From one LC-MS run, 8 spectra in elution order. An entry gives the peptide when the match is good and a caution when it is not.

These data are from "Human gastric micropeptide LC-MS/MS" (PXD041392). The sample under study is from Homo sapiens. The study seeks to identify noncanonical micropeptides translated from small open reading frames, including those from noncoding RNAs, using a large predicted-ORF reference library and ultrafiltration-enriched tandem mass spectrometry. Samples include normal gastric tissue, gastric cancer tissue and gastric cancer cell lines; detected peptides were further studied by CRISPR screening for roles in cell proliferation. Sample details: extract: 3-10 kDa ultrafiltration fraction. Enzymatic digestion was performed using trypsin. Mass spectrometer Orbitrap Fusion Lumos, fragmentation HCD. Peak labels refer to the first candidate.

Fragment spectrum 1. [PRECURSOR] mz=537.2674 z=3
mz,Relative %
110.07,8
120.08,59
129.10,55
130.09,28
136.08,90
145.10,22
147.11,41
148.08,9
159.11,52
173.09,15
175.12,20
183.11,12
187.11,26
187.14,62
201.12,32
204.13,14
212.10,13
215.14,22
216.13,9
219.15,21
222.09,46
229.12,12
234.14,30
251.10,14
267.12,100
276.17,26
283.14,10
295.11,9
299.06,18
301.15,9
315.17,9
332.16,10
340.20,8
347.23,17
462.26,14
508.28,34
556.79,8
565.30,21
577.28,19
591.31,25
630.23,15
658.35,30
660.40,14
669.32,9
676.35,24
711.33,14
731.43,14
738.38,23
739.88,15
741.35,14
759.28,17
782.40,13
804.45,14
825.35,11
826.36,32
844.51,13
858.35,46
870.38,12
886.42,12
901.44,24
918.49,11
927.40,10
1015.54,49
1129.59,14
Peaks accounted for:
y1 +K	147.11
y2 +S	234.14
y3 +L	347.23
y4 +D	462.26
y5 +D	577.28
y6 +V	676.35
y7 +K	804.45
y8 +N	918.49
y9 +P	1015.54
y9^2	508.28
y10 +N	1129.59
y10^2	565.30
y12^2 +SV	658.35
y13^2 +Y	739.88
b2 +MY	295.11
y1-H2O	129.10
y1-NH3	130.09
y2-H2O	216.13
y10-NH3^2	556.79
a2	267.12
internal-SVN	301.15
internal-PNK	340.20
internal-PNKVDD	669.32
imm Y	136.08
Putative peptide: MYSVNPNKVDDLSK
How sure: high
Lower-ranked matches: none found
Mods: none
From protein: Gastrokine-1 (GKN1, Q9NS71)
Residues whose order the peaks leave open: S3-V4

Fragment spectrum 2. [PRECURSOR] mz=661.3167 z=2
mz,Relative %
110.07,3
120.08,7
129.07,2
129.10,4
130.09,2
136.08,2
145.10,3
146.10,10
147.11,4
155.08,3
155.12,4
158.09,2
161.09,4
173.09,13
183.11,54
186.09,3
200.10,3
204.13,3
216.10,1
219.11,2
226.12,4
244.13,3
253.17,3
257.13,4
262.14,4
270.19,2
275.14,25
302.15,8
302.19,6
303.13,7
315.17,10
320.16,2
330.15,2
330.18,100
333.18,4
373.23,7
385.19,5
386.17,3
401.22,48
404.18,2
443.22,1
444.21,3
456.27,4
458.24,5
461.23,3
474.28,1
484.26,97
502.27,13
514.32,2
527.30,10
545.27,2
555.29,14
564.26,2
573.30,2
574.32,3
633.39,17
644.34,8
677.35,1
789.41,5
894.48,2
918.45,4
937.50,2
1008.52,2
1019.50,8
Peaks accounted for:
y1 +K	147.11
y2 +G	204.13
y3 +E	333.18
y4 +Q	461.23
y5 +L	574.32
y7 +SQ	789.41
y8 +E	918.45
y9 +T	1019.50
b2 +(+26)-EF	303.13
b3 +T	404.18
y1-H2O	129.10
y1-NH3	130.09
y3-H2O	315.17
y4-H2O	443.22
y4-NH3	444.21
b3-H2O	386.17
a2	275.14
imm F	120.08
Putative peptide: (+26)-EFTESQLQEGK
How sure: medium
Lower-ranked matches: none found

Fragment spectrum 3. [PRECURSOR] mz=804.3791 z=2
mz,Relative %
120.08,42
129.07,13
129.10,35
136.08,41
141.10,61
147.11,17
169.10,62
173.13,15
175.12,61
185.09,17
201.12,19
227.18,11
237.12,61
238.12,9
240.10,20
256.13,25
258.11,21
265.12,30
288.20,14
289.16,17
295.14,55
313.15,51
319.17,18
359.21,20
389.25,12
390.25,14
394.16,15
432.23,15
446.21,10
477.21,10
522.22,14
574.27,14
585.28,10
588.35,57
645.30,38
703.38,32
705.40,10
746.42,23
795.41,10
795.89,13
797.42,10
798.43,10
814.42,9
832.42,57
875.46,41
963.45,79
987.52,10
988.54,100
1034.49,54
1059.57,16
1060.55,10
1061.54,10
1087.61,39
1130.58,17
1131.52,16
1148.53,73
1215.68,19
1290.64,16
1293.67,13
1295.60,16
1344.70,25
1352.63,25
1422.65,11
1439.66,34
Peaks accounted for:
y1 +R	175.12
y2 +L	288.20
y3 +T	389.25
y5 +AQ	588.35
y6 +D	703.38
y7 +E	832.42
y8 +M	963.45
y9 +A	1034.49
y10 +N	1148.53
y11 +F	1295.60
y12 +G	1352.63
y13 +S	1439.66
b2 +(+26)-AA	169.10
b3 +S	256.13
b4 +G	313.15
b6 +FN	574.27
b7 +A	645.30
b3-H2O	238.12
b4-H2O	295.14
a2	141.10
imm F	120.08
Putative peptide: (+26)-AASGFNAMEDAQTLR
How sure: fairly high
Lower-ranked matches: none found
Mods: an acetaldehyde adduct on the N-terminus
From protein: Annexin A4 (ANXA4, P09525)
Residues whose order the peaks leave open: A1-A2, A11-Q12

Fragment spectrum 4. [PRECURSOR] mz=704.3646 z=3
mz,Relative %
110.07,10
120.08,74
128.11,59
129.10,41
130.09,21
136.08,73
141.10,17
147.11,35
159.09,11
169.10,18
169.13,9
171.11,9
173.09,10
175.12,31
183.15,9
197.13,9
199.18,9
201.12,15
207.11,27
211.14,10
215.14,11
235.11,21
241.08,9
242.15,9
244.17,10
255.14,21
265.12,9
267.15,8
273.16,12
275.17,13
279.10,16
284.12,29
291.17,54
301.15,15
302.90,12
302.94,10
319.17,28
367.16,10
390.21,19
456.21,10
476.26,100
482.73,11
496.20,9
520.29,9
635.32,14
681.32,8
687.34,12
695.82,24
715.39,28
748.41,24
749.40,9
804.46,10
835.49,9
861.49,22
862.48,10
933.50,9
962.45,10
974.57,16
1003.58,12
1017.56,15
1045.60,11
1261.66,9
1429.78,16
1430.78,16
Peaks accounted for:
y1 +K	147.11
y4 +NMK	520.29
y5 +D	635.32
y6 +L	748.41
y7 +L	861.49
y8 +L	974.57
y9 +A	1045.60
y11 +DT	1261.66
y13 +PA	1429.78
y13^2	715.39
b2 +(ac)-LY	319.17
b3 +A	390.21
y1-H2O	129.10
y1-NH3	130.09
b2-H2O	301.15
a1	128.11
a2	291.17
internal-PAD	284.12
internal-PADTA	456.21
imm Y	136.08
y13+i	1430.78
Putative peptide: (ac)-LYAYEPADTALLLDNMKK
How sure: fairly high
Lower-ranked matches: none found
Mods: acetylation on the N-terminus
From protein: Anterior gradient protein 2 homolog (AGR2, O95994)
Residues whose order the peaks leave open: L1-Y2, Y4-E5, P6-A7, D8-T9, N15-K17

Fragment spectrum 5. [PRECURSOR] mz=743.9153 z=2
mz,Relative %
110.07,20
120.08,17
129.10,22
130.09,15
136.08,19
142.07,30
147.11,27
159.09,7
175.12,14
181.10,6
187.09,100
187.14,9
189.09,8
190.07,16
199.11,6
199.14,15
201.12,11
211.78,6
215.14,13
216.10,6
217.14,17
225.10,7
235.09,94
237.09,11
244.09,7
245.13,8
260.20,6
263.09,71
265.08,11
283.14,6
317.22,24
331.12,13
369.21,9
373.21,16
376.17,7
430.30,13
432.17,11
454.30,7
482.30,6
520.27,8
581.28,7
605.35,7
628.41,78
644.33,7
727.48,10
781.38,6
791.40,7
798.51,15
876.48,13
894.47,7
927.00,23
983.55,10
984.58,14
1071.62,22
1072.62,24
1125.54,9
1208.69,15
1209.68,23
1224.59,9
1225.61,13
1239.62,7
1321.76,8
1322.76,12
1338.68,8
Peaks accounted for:
y1 +K	147.11
y3 +PE	373.21
y4 +F	520.27
y1-H2O	129.10
y1-NH3	130.09
a2	199.14
imm F	120.08
Putative peptide: (ac)-ALGTEVIQLFPEK
How sure: very low
Lower-ranked matches: LSRLATNTSAPDLK [very low]

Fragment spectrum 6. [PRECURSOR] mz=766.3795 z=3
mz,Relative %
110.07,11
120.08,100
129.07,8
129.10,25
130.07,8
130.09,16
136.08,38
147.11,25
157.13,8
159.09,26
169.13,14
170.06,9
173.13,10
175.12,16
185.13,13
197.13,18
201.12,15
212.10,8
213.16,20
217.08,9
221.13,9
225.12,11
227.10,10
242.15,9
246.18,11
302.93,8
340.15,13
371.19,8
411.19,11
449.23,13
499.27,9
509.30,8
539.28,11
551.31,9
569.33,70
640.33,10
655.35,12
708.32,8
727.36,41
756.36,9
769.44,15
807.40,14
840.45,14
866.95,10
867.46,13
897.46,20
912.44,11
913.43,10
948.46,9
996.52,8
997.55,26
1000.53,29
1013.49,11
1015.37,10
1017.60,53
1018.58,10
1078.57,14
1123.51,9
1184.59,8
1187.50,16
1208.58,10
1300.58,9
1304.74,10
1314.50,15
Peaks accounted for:
y1 +K	147.11
y2 +V	246.18
y5 +PPE	569.33
y7 +SI	769.44
y9 +PM	997.55
y9^2	499.27
b12	1187.50
b13 +I	1300.58
y1-H2O	129.10
y1-NH3	130.09
y5-H2O	551.31
b12-CH4SO	1123.51
imm F	120.08
Putative peptide: GTEAAGAM(ox)FLEAIPMSIPPEVK and a sodium ion in place of a proton (+21.982 Da), position not fixed by the fragments
How sure: low
Lower-ranked matches: none found

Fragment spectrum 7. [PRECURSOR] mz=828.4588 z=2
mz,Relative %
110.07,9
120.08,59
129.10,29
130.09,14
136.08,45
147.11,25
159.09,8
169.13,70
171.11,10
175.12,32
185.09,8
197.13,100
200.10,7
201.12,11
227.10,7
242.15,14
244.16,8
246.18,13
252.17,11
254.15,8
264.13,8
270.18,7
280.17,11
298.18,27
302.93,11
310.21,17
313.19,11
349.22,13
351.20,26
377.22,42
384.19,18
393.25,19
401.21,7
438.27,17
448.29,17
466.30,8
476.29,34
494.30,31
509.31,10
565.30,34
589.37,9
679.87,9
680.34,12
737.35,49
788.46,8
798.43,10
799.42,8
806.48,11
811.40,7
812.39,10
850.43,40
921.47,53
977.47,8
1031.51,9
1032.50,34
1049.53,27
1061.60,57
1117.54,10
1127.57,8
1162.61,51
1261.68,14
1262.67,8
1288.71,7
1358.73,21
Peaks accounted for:
y1 +K	147.11
y2 +V	246.18
y3 +F	393.25
y5 +GD	565.30
y7 +GD	737.35
y8 +L	850.43
y9 +A	921.47
y10 +Q	1049.53
y11 +L	1162.61
y12 +V	1261.68
y13 +P	1358.73
y13^2	679.87
b2 +(+26)-LG	197.13
b3 +T	298.18
b5 +PV	494.30
b8 +LQA	806.48
y1-H2O	129.10
y1-NH3	130.09
y10-H2O	1031.51
y10-NH3	1032.50
b3-H2O	280.17
b4-H2O	377.22
b5-H2O	476.29
b6-H2O	589.37
b8-H2O	788.46
a2	169.13
a3	270.18
a5	466.30
internal-LG	171.11
internal-QA	200.10
internal-LQ	242.15
internal-PVL	310.21
internal-LQA	313.19
internal-PVLQ	438.27
imm F	120.08
Putative peptide: (+26)-LGTPVLQALGDGDFVK
How sure: medium
Lower-ranked matches: none found

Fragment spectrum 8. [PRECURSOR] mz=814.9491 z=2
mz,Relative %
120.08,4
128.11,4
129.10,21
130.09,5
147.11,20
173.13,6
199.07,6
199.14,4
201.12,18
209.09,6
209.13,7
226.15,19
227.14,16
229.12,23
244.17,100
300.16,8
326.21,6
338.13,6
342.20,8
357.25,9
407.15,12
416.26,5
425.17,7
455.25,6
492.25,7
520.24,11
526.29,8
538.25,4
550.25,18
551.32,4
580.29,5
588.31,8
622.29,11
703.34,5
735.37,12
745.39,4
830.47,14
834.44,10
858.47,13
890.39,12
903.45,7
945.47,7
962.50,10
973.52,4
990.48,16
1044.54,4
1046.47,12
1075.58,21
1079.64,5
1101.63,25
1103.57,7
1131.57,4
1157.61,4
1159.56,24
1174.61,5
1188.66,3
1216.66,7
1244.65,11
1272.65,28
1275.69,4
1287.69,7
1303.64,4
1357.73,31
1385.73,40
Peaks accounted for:
y1 +K	147.11
y2 +P	244.17
y3 +L	357.25
y10	1079.64
y11 +D(na)	1216.66
y12 +A	1287.69
b2 +DL	229.12
b3 +L	342.20
b5 +AD(na)	550.25
b8 +PQD	890.39
b10 +VG	1046.47
b11 +L	1159.56
b12 +L	1272.65
b13 +L	1385.73
y1-H2O	129.10
y1-NH3	130.09
y2-H2O	226.15
y2-NH3	227.14
a2	201.12
a11	1131.57
a12	1244.65
a13	1357.73
Putative peptide: DLLADPQDVGLLLPK with a sodium ion in place of a proton (+21.982 Da); the site is not settled
How sure: fairly high
Lower-ranked matches: none found
From protein: Gastric triacylglycerol lipase (LIPF, P07098)